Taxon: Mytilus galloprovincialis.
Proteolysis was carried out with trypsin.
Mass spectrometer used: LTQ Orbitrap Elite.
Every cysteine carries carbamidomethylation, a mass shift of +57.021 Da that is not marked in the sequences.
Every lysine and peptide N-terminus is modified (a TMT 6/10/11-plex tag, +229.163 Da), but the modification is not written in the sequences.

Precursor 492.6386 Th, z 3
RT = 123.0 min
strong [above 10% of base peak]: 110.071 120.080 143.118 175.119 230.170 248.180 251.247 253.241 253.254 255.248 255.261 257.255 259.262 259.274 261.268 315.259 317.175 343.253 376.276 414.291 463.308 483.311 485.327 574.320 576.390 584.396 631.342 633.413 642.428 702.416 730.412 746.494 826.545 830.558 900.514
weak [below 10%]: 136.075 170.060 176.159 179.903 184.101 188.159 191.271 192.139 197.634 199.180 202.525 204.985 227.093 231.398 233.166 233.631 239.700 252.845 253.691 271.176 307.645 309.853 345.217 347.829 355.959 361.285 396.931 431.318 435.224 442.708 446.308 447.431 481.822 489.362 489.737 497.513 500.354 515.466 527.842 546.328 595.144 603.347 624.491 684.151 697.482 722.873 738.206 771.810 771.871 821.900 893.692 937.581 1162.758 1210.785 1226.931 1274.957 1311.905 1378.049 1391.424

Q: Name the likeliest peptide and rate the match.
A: LACGVIGISK
Probability: 99%

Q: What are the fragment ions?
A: 230.17 = intact tag, 315.26 = a1, 343.25 = b1, 376.28 = y1, 414.29 = b2, 463.31 = y2, 546.33 = a3, 574.32 = b3, 576.39 = y3, 603.35 = a4, 631.34 = b4, 633.41 = y4, 702.42 = a5, 730.41 = b5, 746.49 = y5, 900.51 = b7

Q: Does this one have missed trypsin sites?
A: No, none.

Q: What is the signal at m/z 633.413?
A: Peak at m/z 633.413, assigned y4: the last 4 residues (GISK), charge 1+.

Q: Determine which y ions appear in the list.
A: y1, y2, y3, y4 and y5.